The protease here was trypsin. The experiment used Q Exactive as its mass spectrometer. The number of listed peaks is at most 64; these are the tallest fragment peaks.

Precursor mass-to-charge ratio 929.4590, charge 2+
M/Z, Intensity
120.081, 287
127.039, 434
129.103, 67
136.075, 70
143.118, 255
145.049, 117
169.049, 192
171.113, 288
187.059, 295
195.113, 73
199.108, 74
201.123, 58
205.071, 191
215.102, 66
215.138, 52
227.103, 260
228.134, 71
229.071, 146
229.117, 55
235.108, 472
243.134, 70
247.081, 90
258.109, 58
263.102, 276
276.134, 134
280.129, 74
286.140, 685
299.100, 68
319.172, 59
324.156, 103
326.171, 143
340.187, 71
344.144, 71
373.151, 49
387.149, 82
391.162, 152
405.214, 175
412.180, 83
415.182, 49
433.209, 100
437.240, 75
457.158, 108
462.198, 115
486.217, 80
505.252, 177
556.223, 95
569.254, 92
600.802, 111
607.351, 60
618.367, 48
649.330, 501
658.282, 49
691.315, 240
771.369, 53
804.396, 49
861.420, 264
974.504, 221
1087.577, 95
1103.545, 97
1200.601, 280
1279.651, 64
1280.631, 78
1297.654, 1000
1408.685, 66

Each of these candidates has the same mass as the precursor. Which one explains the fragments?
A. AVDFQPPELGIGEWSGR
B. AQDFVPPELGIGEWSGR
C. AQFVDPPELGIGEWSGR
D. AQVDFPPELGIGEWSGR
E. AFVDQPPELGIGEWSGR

Choice A (AVDFQPPELGIGEWSGR). b and y ions with a match: 14 for A, 12 for B, 11 for C, 11 for D and 12 for E.

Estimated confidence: 99%
Fragment annotation:
1297.654	y12
286.140	b3
649.330	y12++
235.108	int DF-CO
171.113	b2
120.081	imm(F)
1200.601	y11
263.102	int DF
861.420	y8
227.103	int PE
143.118	a2
691.315	y6
974.504	y9
505.252	y4
405.214	a4
391.162	int DFQ
276.134	int FQ
600.802	y11++
324.156	int PPE
433.209	b4
1103.545	y10
1280.631	y12-NH3
437.240	int PPEL
199.108	int PE-CO
195.113	int PP
228.134	int GIG
340.187	int PEL
243.134	int EL
215.102	int VD
1408.685	y13-NH3
1279.651	y12-H2O
319.172	y3
215.138	int EL-CO
804.396	y7
373.151	int GEW